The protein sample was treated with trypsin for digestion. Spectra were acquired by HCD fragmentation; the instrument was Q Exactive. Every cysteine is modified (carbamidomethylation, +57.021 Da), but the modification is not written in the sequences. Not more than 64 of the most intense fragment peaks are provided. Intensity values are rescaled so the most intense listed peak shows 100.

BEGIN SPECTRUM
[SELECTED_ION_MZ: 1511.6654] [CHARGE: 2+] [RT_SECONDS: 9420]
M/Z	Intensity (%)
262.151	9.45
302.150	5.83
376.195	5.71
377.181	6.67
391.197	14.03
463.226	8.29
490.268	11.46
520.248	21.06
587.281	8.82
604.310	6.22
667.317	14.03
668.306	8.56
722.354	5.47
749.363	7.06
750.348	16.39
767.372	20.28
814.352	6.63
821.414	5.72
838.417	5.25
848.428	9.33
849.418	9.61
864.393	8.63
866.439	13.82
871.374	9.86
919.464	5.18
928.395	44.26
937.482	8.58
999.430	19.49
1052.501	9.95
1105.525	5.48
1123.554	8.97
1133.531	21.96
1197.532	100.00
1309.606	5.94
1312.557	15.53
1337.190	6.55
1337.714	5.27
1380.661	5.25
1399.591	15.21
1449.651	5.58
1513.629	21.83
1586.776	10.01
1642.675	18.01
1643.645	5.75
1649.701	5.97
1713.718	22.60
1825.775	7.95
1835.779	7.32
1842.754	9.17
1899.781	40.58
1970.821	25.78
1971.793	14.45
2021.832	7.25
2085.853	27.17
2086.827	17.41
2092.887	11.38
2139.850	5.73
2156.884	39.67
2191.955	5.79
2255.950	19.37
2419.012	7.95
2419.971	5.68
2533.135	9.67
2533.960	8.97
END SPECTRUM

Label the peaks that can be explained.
{"262.151": "y2 +SR", "376.195": "y3 +N", "463.226": "y4 +S", "520.248": "y5 +G", "667.317": "y6 +F", "814.352": "y7 +M[Oxidation]", "871.374": "y8 +G", "928.395": "y9 +G", "999.430": "y10 +A", "1197.532": "y12 +PT", "1312.557": "y13 +D", "1399.591": "y14 +S", "1513.629": "y15 +N", "1642.675": "y16 +E", "1713.718": "y17 +A", "1842.754": "y18 +E", "1899.781": "y19 +G", "1970.821": "y20 +A", "2085.853": "y21 +D", "2156.884": "y22 +A", "2255.950": "y23 +V", "2419.012": "y24 +Y", "391.197": "b4", "490.268": "b5 +V", "604.310": "b6 +N", "767.372": "b7 +Y", "866.439": "b8 +V", "937.482": "b9 +A", "1052.501": "b10 +D", "1123.554": "b11 +A", "1309.606": "b13 +GE", "1825.775": "b18", "864.393": "y9-CH4SO", "1133.531": "y12-CH4SO", "1835.779": "y19-CH4SO", "2021.832": "y21-CH4SO", "2092.887": "y22-CH4SO", "2139.850": "y22-NH3", "302.150": "b3-H2O", "587.281": "b6-NH3", "749.363": "b7-H2O", "750.348": "b7-NH3", "848.428": "b8-H2O", "849.418": "b8-NH3", "919.464": "b9-H2O", "1105.525": "b11-H2O", "2191.955": "b23-NH3", "377.181": "VNY internal"}

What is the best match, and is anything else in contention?
FTAAVNYVADAGEAENSDPTAGGM[Oxidation]FGSNSR
Probability correct: 99%
Could also be: none in contention

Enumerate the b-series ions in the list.
b4, b5, b6, b7, b8, b9, b10, b11, b13 and b18.

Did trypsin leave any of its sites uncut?
The peptide contains none.

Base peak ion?
For m/z 1197.532, the assignment is y12: the last 12 residues (PTAGGMFGSNSR), charge 1+.